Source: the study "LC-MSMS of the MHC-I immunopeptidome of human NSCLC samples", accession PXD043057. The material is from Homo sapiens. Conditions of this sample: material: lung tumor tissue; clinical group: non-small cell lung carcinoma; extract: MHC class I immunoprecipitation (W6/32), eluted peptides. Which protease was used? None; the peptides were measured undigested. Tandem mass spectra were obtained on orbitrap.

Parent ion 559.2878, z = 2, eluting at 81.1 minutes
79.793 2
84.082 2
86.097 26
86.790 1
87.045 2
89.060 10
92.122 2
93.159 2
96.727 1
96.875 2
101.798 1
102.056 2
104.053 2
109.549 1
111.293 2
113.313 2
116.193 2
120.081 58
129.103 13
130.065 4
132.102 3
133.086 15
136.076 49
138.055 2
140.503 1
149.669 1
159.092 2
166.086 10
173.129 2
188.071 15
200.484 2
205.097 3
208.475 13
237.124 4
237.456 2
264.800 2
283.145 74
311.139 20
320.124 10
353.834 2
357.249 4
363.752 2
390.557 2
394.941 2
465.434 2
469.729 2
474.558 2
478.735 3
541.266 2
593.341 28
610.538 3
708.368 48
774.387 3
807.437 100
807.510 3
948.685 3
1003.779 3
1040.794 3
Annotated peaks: 166.09 = y1, 237.12 = y2, 593.34 = y5, 708.37 = y6, 807.44 = y7, 311.14 = b2, 283.15 = a2, 120.08 = immonium F, 136.08 = immonium Y
Likeliest peptide: FYVDTVRAF (very strong)
Modifications: none | Error: +0.6 ppm | Explained intensity: 67% | Organism: Homo sapiens